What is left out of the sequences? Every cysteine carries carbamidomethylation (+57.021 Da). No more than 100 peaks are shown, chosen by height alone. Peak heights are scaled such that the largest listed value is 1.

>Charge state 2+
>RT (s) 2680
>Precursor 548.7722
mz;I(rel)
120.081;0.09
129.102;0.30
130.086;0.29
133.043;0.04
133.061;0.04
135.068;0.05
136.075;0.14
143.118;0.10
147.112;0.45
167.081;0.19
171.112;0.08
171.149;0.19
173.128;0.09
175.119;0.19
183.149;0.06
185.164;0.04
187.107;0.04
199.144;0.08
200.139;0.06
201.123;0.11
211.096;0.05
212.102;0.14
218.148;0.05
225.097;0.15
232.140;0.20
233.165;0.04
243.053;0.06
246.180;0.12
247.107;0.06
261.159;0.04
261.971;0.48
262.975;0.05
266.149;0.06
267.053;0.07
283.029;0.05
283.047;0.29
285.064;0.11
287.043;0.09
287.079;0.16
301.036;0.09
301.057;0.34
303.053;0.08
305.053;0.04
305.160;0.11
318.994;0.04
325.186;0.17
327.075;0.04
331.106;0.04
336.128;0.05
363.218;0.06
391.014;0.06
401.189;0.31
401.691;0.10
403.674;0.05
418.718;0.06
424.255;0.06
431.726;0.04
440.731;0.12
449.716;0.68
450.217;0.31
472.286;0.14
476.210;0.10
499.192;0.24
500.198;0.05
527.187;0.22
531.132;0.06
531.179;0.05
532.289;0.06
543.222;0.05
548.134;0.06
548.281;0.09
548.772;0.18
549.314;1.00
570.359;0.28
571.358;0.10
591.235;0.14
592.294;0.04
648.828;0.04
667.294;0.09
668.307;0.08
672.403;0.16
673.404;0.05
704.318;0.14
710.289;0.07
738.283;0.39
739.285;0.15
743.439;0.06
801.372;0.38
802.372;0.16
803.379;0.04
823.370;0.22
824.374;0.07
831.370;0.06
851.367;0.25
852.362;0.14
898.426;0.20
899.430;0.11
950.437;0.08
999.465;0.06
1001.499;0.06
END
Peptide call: (-17.03)-QYDHPNIVK
Reliability: very high
Precursor error: -4.6 ppm; Bond coverage: 4 of 8; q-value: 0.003; From protein: Tyrosine-protein kinase Fer (FER, P16591); Position in protein: 614-622; Observed mass: 1095.530 Da
Peak identities: y_1-H2O 129.10, y_1-NH3 130.09, immonium Y 136.08, y_1 147.11, y_2 246.18, a_2 247.11, int(PNI) 325.19, int(PNIV) 424.26, a_4 499.19, a_4 iso1 500.20, b_4 527.19, precursor^2+ 548.77, y_5 570.36, y_5 iso1 571.36, a_6 710.29, b_6 738.28, b_6 iso1 739.29, a_7 823.37, a_7 iso1 824.37, b_7 851.37, b_8 950.44
Likely also present: VVPPLDEDGR [z=2] - y_1 175.12, b_2 199.14, y_2 232.14, y_4 476.21, y_5 591.24, y_6 704.32, y_7 801.37, y_8 898.43

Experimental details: Origin (species): Homo sapiens. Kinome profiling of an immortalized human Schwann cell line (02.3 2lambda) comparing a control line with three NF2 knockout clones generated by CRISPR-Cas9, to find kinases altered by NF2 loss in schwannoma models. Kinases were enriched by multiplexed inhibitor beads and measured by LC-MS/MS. Conditions of this sample: strain: hTERT ipn02.3 2lambda Schwann cell line; material: cultured Schwann cells; genotype: NF2 knockout; clone: NF2 knockout clone 3; medium: DMEM with 10% fetal bovine serum; extract: multiplexed kinase inhibitor bead (MIB) enrichment. Digestion protease: trypsin. MS/MS on Q Exactive HF, fragmentation by HCD.